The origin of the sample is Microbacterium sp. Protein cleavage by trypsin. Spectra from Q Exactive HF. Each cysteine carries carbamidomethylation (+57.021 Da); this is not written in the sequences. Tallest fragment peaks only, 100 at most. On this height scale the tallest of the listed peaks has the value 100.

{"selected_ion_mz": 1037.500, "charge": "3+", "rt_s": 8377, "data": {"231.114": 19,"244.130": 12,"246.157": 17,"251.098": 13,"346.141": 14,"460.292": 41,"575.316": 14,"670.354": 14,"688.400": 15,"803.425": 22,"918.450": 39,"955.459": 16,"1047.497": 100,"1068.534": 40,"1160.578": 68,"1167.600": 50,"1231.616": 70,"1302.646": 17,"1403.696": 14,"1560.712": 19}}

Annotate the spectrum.
244.13 [int TAA], 246.16 [y2], 460.29 [y4], 575.32 [y5], 688.40 [y6], 803.43 [y7], 918.45 [y8], 955.46 [b8], 1047.50 [y9], 1068.53 [b9], 1160.58 [y10], 1167.60 [b10], 1231.62 [y11], 1302.65 [y12], 1403.70 [y13], 1560.71 [b13]

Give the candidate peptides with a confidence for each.
LLEEHFADLVDYDFTAALEDDLDTIAR (very strong, 99%)

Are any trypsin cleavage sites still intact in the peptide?
There are none.

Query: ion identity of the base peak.
That's y9 at m/z 1047.497, in other words the last 9 residues (EDDLDTIAR), charge 1+.

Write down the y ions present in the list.
y2, y4, y5, y6, y7, y8, y9, y10, y11, y12 and y13.

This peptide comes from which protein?
Type I DNA topoisomerase (topA, A0ACD4B3D9, Microbacterium maritypicum), residues 543 to 569 (shared; other genes: 1).